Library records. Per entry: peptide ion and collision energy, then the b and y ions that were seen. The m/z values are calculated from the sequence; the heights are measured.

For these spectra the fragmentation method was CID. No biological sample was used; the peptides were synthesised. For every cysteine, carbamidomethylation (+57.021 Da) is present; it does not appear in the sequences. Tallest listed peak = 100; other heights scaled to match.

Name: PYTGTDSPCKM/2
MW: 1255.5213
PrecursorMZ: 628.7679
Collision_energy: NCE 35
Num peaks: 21
261.123 21 b2
278.153 10 y2
362.171 12 b3
419.193 3 b4
438.184 12 y3
498.710 2 y9(2+)
520.240 5 b5
535.237 29 y4
554.242 16 b10(2+)
580.242 7 y10(2+)
622.269 10 y5
635.267 18 b6
722.299 12 b7
737.296 12 y6
819.352 2 b8
838.343 10 y7
895.365 36 y8
979.383 26 b9
996.412 100 y9
1107.478 9 b10
1159.476 13 y10

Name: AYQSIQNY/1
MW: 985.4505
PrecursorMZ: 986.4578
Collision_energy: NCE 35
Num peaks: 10
363.166 15 b3
424.183 34 y3
450.198 15 b4
537.267 18 y4
563.282 77 b5
624.299 19 y5
691.341 51 b6
752.357 38 y6
805.384 100 b7
915.421 4 y7

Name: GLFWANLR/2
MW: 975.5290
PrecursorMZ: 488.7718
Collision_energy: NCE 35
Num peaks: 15
171.113 6 b2
175.119 6 y1
288.203 6 y2
318.181 19 b3
330.185 2 y5(2+)
402.246 18 y3
403.719 100 y6(2+)
460.261 16 y7(2+)
473.283 44 y4
504.261 13 b4
575.298 13 b5
659.362 44 y5
689.341 2 b6
802.425 4 b7
806.431 16 y6

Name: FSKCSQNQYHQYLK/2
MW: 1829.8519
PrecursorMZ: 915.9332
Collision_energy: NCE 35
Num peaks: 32
260.197 1 y2
363.203 4 b3
423.260 20 y3
426.687 1 b7(2+)
490.716 3 b8(2+)
523.233 20 b4
551.319 24 y4
610.265 4 b5
611.304 4 y9(2+)
640.777 9 b10(2+)
654.820 3 y10(2+)
688.378 60 y5
704.807 24 b11(2+)
734.836 37 y11(2+)
738.324 14 b6
786.338 53 b12(2+)
798.883 81 y12(2+)
842.880 100 b13(2+)
851.441 75 y6
852.367 64 b7
979.500 18 y7
980.425 17 b8
1093.542 33 y8
1143.489 21 b9
1221.601 12 y9
1280.548 42 b10
1308.633 41 y10
1408.606 29 b11
1468.664 37 y11
1571.670 11 b12
1596.759 1 y12
1684.754 2 b13